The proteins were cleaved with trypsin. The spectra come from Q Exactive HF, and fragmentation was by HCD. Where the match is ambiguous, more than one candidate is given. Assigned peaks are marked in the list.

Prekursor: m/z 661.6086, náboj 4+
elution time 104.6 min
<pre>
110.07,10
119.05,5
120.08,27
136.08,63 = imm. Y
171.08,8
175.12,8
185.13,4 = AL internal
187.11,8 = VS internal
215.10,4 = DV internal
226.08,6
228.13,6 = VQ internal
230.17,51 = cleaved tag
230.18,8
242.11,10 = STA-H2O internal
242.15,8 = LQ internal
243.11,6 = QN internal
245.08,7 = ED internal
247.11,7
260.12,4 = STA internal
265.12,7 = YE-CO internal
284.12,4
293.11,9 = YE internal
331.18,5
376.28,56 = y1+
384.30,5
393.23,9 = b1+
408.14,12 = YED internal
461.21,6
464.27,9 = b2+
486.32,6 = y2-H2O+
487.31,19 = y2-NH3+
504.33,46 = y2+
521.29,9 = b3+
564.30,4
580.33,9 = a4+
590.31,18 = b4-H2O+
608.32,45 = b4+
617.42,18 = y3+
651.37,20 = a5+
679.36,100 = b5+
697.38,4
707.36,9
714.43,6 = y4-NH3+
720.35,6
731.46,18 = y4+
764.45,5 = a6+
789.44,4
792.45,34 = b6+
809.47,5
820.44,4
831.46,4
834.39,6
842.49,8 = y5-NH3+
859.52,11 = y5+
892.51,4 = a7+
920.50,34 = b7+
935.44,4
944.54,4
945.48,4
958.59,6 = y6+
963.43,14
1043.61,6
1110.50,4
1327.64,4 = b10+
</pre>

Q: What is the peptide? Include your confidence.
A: {"(tmt)-YAGSALQYEDVSTAVQNLQK(tmt)": 0.99}

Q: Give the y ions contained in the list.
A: y1, y2, y3, y4, y5 and y6.

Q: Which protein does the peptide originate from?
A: Vacuolar protein sorting-associated protein VTA1 homolog (VTA1, Q9NP79), residues 278 to 297.